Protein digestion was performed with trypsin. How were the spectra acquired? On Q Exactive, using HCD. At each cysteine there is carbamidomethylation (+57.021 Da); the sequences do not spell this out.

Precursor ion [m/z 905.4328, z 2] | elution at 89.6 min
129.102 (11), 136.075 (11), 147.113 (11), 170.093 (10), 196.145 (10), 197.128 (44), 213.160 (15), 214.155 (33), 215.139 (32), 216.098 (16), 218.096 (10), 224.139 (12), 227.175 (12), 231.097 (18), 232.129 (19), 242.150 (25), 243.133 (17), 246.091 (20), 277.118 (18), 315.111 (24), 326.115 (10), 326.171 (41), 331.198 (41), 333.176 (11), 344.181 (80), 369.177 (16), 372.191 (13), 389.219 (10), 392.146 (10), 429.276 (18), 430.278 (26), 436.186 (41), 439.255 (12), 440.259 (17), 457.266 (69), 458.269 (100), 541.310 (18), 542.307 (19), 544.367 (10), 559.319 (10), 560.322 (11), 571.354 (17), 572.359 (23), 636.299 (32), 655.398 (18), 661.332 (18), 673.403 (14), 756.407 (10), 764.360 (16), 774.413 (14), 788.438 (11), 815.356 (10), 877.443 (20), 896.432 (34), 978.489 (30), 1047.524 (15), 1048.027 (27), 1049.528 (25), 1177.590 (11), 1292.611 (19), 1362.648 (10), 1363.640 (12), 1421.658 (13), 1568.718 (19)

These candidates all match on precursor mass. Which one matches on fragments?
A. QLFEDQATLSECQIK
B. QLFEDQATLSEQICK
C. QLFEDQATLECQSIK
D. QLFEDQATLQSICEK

D.

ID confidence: 90%
Peak labels:
129.10	y1-18
147.11	y1
214.16	a2
224.14	b2-18
242.15	b2
372.19	b3-17
389.22	b3
392.15	internal FED
436.19	y3
636.30	y5
764.36	y6
815.36	b7-17
877.44	y7
896.43	precursor-18(2+)
978.49	y8
1049.53	y9
1177.59	y10
1292.61	y11
1421.66	y12
1568.72	y13